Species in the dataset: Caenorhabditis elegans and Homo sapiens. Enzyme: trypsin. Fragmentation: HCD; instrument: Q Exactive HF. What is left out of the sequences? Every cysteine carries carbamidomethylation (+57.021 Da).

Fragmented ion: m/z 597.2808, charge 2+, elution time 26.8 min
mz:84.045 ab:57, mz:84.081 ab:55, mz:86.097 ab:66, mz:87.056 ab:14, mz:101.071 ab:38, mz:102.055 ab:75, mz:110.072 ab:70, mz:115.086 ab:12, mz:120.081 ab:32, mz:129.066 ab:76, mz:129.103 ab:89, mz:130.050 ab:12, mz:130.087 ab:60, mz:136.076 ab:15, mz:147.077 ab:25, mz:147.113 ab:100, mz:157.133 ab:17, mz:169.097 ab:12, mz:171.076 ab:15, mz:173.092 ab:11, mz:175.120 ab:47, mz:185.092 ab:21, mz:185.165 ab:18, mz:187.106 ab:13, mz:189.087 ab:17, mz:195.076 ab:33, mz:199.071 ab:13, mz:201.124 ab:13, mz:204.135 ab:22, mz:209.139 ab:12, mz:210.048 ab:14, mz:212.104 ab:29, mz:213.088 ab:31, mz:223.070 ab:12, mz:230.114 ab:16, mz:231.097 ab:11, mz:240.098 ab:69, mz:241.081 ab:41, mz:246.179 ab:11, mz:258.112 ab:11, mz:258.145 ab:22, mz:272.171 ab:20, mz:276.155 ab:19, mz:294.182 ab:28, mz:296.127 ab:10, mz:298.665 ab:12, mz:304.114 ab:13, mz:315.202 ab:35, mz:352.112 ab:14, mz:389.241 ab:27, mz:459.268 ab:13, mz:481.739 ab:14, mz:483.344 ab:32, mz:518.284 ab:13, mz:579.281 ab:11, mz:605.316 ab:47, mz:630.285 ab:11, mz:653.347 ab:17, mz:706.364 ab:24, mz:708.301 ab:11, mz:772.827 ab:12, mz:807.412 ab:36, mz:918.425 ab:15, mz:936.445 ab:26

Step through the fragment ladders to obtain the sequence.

From precursor m/z 597.2808 and charge 2+, the neutral mass comes to 1192.547 Da.

For the y series, read from the C-terminus and start from water plus a proton (19.018):
y1 147.113: +128.095 = K
y2 276.155: +129.042 = E
y3 389.241: +113.086 = L/I
y4 518.284: +129.043 = E
y5 605.316: +87.032 = S
y6 706.364: +101.048 = T
y7 807.412: +101.048 = T
What remains between the final y ion and the whole peptide (MH+)? 386.14 = a gap that this step does not resolve

So far the sequence reads [386.14]TTSELEK, with masses in place of the unread parts. L = Leu or Ile.

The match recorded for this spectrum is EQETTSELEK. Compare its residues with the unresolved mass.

The gap of 386.14 is EQE, calculated 386.144.
Calculated mass 1192.546 Da; observed 1192.547 Da.

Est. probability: 0.99
Marked peaks:
84.045 → immonium E-18
84.081 → immonium K-17
86.097 → immonium L/I
101.071 → immonium Q
102.055 → a1
129.103 → y1-18
130.087 → y1-17
147.113 → y1
230.114 → a2
240.098 → b2-18
241.081 → b2-17
258.112 → b2
258.145 → y2-18
276.155 → y2
389.241 → y3
518.284 → y4
605.316 → y5
706.364 → y6
807.412 → y7